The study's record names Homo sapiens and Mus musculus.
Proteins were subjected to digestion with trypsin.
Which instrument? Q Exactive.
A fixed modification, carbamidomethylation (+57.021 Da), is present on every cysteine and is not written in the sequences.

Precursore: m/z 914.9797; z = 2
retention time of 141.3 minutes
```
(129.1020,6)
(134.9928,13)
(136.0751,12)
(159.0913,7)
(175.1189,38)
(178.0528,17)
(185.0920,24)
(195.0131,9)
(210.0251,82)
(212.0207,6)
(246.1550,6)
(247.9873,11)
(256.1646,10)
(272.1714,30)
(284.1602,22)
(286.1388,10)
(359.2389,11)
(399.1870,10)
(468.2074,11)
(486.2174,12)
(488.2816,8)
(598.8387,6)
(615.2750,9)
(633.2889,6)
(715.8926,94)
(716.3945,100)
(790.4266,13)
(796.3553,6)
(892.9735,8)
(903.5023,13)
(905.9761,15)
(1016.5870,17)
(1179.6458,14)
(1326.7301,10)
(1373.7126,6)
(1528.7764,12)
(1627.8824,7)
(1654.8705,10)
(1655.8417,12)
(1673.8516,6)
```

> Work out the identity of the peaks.
* 175.1189 = y(1)
* 246.1550 = y(2)
* 359.2389 = y(3)
* 488.2816 = y(4)
* 598.8387 = y(9)++
* 715.8926 = y(11)++
* 185.0920 = b(2)
* 284.1602 = b(3)
* 399.1870 = b(4)
* 486.2174 = b(5)
* 633.2889 = b(6)
* 796.3553 = b(7)
* 790.4266 = y(6)-NH3
* 903.5023 = y(7)-NH3
* 1016.5870 = y(8)-NH3
* 1179.6458 = y(9)-NH3
* 1326.7301 = y(10)-NH3
* 1528.7764 = y(12)-NH3
* 468.2074 = b(5)-H2O
* 615.2750 = b(6)-H2O
* 256.1646 = a(3)
* 905.9761 = parent-H2O++
* 286.1388 = int AVD
* 136.0751 = imm. Y
* 716.3945 = y(11)++ iso1

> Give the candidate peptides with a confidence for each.
(+42.01)-AAVDSFYLLYREIAR (confident)

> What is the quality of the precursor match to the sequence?
Against the calculated m/z of 914.9832, the error is -3.9 ppm.

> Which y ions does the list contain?
y1, y2, y3, y4, y9 and y11.